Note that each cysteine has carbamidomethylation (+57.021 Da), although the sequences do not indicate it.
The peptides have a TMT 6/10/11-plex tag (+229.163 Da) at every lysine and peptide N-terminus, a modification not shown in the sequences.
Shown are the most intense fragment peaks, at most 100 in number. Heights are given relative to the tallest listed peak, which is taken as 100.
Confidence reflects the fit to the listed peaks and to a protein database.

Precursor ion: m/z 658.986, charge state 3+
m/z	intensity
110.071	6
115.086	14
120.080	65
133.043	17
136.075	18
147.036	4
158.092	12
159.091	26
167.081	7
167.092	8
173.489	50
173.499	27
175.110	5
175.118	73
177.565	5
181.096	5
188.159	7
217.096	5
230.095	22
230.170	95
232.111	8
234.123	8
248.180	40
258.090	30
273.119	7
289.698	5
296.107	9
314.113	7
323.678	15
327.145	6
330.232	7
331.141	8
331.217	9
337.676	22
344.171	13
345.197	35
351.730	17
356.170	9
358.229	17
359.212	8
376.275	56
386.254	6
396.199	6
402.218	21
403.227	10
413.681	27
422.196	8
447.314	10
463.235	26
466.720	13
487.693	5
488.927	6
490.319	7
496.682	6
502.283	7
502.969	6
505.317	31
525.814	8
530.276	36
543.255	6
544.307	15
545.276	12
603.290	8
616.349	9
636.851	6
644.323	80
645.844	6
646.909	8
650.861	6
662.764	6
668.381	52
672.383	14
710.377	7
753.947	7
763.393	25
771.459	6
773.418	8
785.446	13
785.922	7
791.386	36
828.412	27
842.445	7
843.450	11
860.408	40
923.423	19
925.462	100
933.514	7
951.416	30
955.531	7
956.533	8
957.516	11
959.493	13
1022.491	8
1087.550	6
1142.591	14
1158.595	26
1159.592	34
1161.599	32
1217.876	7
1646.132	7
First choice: DGQNFCVPCYEK
Confidence in the match: near certain, 99%
Modifications: only the fixed ones | Molecular formula: C80[13C]8H133N19[15N]2O26S2 | Share of listed intensity explained: 43% | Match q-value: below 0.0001
Marked peaks:
120.080 → imm(F)
133.043 → imm(C(cam))
136.075 → imm(Y)
230.170 → whole tag
345.197 → b1
376.275 → y1
402.218 → b2
463.235 → y5^2+
502.283 → a3
505.317 → y2
530.276 → b3
644.323 → b4
668.381 → y3
763.393 → a5
791.386 → b5
828.412 → y4
923.423 → a6
925.462 → y5
951.416 → b6
Probably co-isolated: EEGVPTLWR [z=2] - y1 175.118, b3 545.276, y5 672.383, b6 842.445, b7 955.531, y8 957.516

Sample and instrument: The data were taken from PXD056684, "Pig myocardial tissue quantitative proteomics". Sample source (organism): Sus scrofa domesticus. The sample: strain: Large White; material: myocardial tissue. Enzyme used for proteolysis: trypsin. Peptides were fragmented with HCD and the spectra were recorded on Orbitrap Fusion.